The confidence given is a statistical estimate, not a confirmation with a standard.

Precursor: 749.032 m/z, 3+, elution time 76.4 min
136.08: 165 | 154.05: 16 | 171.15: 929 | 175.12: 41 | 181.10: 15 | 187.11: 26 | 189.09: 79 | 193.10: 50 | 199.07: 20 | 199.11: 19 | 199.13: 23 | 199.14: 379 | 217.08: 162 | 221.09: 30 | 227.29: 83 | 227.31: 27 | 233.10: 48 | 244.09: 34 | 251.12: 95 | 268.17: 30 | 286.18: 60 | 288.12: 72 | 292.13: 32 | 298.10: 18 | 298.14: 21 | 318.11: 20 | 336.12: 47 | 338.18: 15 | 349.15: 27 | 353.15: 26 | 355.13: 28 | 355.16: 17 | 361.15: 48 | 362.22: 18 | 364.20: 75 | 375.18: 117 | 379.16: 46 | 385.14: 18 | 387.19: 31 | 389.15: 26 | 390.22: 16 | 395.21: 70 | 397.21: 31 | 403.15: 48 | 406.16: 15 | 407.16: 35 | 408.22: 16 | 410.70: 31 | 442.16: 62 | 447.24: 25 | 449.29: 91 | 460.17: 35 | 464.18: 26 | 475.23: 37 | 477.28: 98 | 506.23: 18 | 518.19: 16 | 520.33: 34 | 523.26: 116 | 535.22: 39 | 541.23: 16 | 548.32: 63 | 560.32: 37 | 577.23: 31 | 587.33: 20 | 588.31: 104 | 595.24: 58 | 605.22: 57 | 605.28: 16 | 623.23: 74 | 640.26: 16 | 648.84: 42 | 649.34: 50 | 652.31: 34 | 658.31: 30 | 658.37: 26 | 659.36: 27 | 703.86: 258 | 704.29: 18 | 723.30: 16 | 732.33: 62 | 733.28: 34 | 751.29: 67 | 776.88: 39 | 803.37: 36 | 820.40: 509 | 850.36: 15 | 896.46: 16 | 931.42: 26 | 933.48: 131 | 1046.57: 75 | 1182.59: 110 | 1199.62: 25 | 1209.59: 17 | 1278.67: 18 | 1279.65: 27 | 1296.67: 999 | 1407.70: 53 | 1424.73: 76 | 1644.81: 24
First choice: VVSEADGYQPH[+15.9949]LIAPEQGYR (confidence 90%)
Mods: oxidation on H11 | Monoisotopic mass: 2244.0811 Da | Cleavages seen: 16 of 19 | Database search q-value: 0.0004 | Protein match: Phragmoplastin DRP1C (DRP1C, Q8LF21) | Residues the ladder does not order: E4-D6
Peak labels:
y1 175.12
y2 338.18
y3 395.21
y4 523.26
y5 652.31
y6(2+) 375.18
y7 820.40
y7(2+) 410.70
y8 933.48
y9 1046.57
y10 1199.62
y11 1296.67
y11(2+) 648.84
y12 1424.73
y14 1644.81
b2 199.14
b3 286.18
b7 658.31
y4-NH3 506.23
y6-NH3 732.33
y10-NH3 1182.59
y11-H2O 1278.67
y11-NH3 1279.65
y12-H2O(2+) 703.86
b3-H2O 268.17
b4-H2O 397.21
b9-H2O 931.42
b13-H2O 1407.70
a2 171.15
internal VS 187.11
internal SE-CO 189.09
internal GY-CO 193.10
internal SE-H2O 199.07
internal SE 217.08
internal GY 221.09
internal ADG 244.09
internal PH[+15.9949] 251.12
internal SEA 288.12
internal YQ 292.13
internal APE 298.14
internal DGY 336.12
internal GYQ 349.15
internal PEQ 355.16
internal PH[+15.9949]L 364.20
internal VSEA 387.19
internal SEAD 403.15
internal ADGY 407.16
internal DGYQ 464.18
internal PH[+15.9949]LI 477.28
internal PH[+15.9949]LIA 548.32
Imm-Y 136.08
y11(2+) iso1 649.34

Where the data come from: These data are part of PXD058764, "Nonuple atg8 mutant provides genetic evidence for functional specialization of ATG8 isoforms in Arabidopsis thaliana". Sample organism: Arabidopsis thaliana. Conditions of this sample: strain: Col-0; material: seedlings, 7-day-old; extract: streptavidin pull-down of biotinylated proteins, on-bead trypsin digest. The protease here was trypsin. For these measurements the instrument was Orbitrap Exploris 480 and fragmentation was done by HCD.